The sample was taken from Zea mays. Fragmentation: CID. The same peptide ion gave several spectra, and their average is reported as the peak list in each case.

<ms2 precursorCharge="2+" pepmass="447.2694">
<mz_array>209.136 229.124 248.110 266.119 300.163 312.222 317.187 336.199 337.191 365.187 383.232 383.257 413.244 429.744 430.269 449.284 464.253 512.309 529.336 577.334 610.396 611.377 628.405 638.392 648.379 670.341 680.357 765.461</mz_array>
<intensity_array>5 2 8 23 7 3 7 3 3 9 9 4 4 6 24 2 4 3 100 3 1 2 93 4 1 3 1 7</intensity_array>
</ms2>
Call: GAHVVIAAR
Match confidence: 99%
Formula: C39H68N14O10
Calculated monoisotopic mass: 892.5243 Da
Matched intensity: 94%
Order taken from the database: G1-A2, A8-R9
Peak annotations: y(5) (529.336); y(6) (628.405); y(4) (430.269); b(3) (266.119); y(7)^2 (383.232); b(4) (365.187); b(3)-18 (248.110); y(7) (765.461); y(3) (317.187); y(3)-17 (300.163); b(5) (464.253); y(4)-17 (413.244); internal-VVIA (383.257); internal-VVI (312.222); a(4) (337.191); b(6) (577.334); y(5)-17 (512.309); internal-HVV (336.199); y(6)-17 (611.377); y(2)-17 (229.124); internal-HVVI (449.284); b(7) (648.379)